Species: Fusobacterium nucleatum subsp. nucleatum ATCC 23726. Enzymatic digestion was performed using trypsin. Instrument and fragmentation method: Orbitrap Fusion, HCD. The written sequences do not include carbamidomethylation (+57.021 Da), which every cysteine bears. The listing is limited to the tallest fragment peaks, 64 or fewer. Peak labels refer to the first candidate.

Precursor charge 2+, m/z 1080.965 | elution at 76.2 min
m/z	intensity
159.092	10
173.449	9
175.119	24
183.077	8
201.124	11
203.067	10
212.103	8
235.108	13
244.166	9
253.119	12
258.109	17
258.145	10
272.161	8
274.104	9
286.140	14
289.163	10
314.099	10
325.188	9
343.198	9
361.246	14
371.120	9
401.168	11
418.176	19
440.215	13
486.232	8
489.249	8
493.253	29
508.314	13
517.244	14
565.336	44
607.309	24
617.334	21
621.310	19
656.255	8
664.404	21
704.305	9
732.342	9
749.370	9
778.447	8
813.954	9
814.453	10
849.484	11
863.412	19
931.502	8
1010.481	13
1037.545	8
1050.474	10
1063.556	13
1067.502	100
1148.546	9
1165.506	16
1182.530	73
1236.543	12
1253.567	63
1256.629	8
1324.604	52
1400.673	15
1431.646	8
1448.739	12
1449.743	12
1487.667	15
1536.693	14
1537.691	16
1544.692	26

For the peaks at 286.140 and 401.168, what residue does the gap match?
Delta = 115.028; match: aspartate (D) (residue mass 115.027).

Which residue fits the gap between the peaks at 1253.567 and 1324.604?
It works out to 71.037, which fits alanine (A) (residue mass 71.037).

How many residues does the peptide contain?
20 residues.

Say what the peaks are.
175.119 y1; 258.145 a3; 274.104 internal SEG; 286.140 b3; 289.163 y2; 401.168 b4; 493.253 y4; 656.255 b7-H2O; 732.342 y6-H2O; 1050.474 y9-H2O; 1165.506 y10-NH3; 1182.530 y10; 1236.543 y11-NH3; 1253.567 y11; 1324.604 y12; 1487.667 y13; 1544.692 y14

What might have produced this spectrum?
DGLDSEGYAANGFNQEGFNR
P(correct): 98%

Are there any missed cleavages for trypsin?
Missed sites: 0.

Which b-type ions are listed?
b3 and b4.